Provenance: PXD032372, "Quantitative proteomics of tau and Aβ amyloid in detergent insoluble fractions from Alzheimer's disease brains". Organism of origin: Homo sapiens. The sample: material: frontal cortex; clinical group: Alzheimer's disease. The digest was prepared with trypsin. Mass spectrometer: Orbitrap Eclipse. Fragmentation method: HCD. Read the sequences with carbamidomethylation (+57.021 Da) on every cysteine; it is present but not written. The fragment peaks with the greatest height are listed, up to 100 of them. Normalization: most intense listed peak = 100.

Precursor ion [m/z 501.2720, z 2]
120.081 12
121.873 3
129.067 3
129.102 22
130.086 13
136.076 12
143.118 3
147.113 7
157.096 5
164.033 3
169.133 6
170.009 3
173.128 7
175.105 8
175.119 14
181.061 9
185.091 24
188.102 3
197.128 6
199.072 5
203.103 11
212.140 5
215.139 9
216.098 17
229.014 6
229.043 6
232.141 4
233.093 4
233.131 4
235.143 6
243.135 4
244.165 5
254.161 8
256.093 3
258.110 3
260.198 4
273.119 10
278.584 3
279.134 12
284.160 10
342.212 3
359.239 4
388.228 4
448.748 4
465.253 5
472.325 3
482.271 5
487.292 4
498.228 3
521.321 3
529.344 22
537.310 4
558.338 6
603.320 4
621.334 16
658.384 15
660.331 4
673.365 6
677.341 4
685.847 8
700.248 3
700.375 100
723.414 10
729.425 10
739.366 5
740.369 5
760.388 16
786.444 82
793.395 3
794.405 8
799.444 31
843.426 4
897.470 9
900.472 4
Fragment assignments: {"y8": 786.444, "y5": 529.344, "b2": 216.098, "y6": 658.384, "y1": 175.119, "y7": 729.425, "b3": 273.119, "y9-NH3": 897.470, "b8-NH3": 739.366, "b2-NH3": 199.072, "y9-H2O++": 448.748, "y3": 359.239, "int GAE": 258.110, "y3-NH3": 342.212, "y4": 472.325, "a2": 188.102, "b3-NH3": 256.093}
Candidate: SQGAEGLLAR [secure]
Molecular formula: C41H72N14O15
Calculated mass: 1000.5302 Da
Intensity explained: 30%
Bond coverage: 7 of 9
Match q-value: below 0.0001
Protein: Neuronal tyrosine-phosphorylated phosphoinositide-3-kinase adapter 1 (NYAP1, Q6ZVC0)
Position in protein: 683-692
Taxon: Homo sapiens
Neutral mass: 1000.529 Da